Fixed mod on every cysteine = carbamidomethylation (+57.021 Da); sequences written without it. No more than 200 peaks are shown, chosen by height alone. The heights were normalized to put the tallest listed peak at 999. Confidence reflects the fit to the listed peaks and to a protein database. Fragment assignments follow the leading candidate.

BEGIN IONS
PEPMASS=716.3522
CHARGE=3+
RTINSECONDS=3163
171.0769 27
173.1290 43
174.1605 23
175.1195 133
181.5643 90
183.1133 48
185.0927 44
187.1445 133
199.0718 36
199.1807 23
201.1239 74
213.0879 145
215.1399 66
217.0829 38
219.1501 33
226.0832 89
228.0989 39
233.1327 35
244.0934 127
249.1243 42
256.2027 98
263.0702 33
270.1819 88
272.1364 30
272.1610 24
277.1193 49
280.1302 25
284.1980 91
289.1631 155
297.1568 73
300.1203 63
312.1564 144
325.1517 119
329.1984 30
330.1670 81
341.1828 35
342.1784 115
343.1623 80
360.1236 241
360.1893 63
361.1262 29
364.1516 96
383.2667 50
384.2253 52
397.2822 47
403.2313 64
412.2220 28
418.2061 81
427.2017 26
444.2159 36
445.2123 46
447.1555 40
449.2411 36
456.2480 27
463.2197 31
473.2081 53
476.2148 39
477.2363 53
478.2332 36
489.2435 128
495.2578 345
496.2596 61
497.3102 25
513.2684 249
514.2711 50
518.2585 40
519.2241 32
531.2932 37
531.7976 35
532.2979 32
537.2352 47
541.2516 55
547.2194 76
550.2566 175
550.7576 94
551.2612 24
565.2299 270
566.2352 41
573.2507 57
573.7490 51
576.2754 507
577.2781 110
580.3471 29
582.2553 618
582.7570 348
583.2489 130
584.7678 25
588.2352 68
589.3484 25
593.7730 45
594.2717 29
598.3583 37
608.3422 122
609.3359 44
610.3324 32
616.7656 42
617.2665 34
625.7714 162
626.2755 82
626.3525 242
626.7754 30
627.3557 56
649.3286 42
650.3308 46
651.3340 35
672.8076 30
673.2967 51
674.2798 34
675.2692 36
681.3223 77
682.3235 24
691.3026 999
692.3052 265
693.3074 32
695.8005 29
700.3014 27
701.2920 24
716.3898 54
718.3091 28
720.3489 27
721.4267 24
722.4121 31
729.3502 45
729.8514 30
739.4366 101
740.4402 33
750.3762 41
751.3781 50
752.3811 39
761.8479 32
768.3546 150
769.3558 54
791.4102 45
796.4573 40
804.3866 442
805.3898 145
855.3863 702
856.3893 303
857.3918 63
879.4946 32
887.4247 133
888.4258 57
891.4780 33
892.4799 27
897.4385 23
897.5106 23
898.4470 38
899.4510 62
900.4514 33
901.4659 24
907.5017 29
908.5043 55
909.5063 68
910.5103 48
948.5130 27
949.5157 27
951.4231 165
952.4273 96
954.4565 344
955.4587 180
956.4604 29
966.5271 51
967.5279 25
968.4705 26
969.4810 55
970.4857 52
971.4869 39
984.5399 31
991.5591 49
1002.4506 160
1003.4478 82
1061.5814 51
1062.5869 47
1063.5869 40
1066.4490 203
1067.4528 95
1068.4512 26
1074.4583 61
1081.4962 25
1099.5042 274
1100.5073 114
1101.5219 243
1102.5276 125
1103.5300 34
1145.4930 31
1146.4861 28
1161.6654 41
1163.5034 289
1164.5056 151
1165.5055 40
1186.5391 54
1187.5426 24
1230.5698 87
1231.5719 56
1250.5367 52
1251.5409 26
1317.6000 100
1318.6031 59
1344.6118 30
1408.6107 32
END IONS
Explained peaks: y1 = 175.1195 | int. SP = 185.0927 | int. PD = 213.0879 | b2-18 = 226.0832 | b2 = 244.0934 | int. K[Acetyl]I-28 = 256.2027 | int. DM[Oxidation] = 263.0702 | int. VK[Acetyl] = 270.1819 | y2-17 = 272.1364 | int. LGT = 272.1610 | y5-17(2+) = 280.1302 | int. K[Acetyl]I = 284.1980 | y2 = 289.1631 | int. SPD = 300.1203 | b3-18 = 325.1517 | b3 = 343.1623 | int. PDM[Oxidation] = 360.1236 | int. PDM[Oxidation]+i = 361.1262 | int. VK[Acetyl]I = 383.2667 | int. NVK[Acetyl] = 384.2253 | int. K[Acetyl]IL = 397.2822 | y3 = 418.2061 | y8-64(2+) = 444.2159 | int. SPDM[Oxidation] = 447.1555 | int. PDM[Oxidation]I = 473.2081 | y8(2+) = 476.2148 | y4 = 489.2435 | b4-18 = 495.2578 | b4-18+i = 496.2596 | int. NVK[Acetyl]I = 497.3102 | b4 = 513.2684 | b4+i = 514.2711 | y10-64(2+) = 550.2566 | y10-64(2+)+i = 550.7576 | y10-64(2+)+2i = 551.2612 | y10-18(2+) = 573.2507 | y10-18(2+)+i = 573.7490 | y5 = 576.2754 | y5+i = 577.2781 | y10(2+) = 582.2553 | y10(2+)+i = 582.7570 | int. PDM[Oxidation]ID = 588.2352 | y11-64(2+) = 593.7730 | y11-64(2+)+i = 594.2717 | a5 = 598.3583 | b5-18 = 608.3422 | y11-18(2+) = 616.7656 | y11-18(2+)+i = 617.2665 | y11(2+) = 625.7714 | y11(2+)+i = 626.2755 | b5 = 626.3525 | y11(2+)+2i = 626.7754 | b5+i = 627.3557 | y6-18 = 673.2967 | y6-17 = 674.2798 | int. PDM[Oxidation]IDS = 675.2692 | y6 = 691.3026 | y6+i = 692.3052 | y6+2i = 693.3074 | y13-18(2+) = 695.8005 | b6-18 = 721.4267 | b6-17 = 722.4121 | b6 = 739.4366 | b6+i = 740.4402 | b7 = 796.4573 | y7 = 804.3866 | y7+i = 805.3898 | b8-18 = 879.4946 | y8-64 = 887.4247 | y8-64+i = 888.4258 | b8 = 897.5106 | y8 = 951.4231 | y8+i = 952.4273 | b9-18 = 966.5271 | b9-18+i = 967.5279 | b9 = 984.5399 | y9-64 = 1002.4506 | y9-64+i = 1003.4478 | y9 = 1066.4490 | y9+i = 1067.4528 | y9+2i = 1068.4512 | y10-64 = 1099.5042 | y10-64+i = 1100.5073 | y10-18 = 1145.4930 | y10 = 1163.5034 | y10+i = 1164.5056 | y10+2i = 1165.5055 | y11-64 = 1186.5391 | y11-64+i = 1187.5426 | y11 = 1250.5367 | y11+i = 1251.5409 | y13-64 = 1344.6118 | y13 = 1408.6107
Ranked matches: {"ENVK[Acetyl]ILGTSPDM[Oxidation]IDSAENR": "high"}
Elemental formula: C88H147N25O35S
Calculated mass: 2146.0212 Da
Matched intensity: 60%
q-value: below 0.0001
Protein: Multifunctional protein URA2 (URA2, P07259)
Residues: 1077-1095
Species: Saccharomyces cerevisiae
Neutral mass: 2146.035 Da
Order taken from the database: E1-N2
Likely interfering peptide: LSEFVSSYDLDR (2+), giving b2 = 201.1239 | b3 = 330.1670 | y3 = 403.2313 | b4 = 477.2363 | y4 = 518.2585 | y5 = 681.3223 | y6 = 768.3546 | y7 = 855.3863 | y8 = 954.4565 | y9 = 1101.5219 | y10 = 1230.5698 | y11 = 1317.6000

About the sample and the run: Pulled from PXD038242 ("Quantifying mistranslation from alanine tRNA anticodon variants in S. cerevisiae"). The material is from Saccharomyces cerevisiae. Conditions of this sample: material: cells; medium: medium lacking leucine and uracil. Digested with trypsin. Measured on Orbitrap Eclipse (HCD).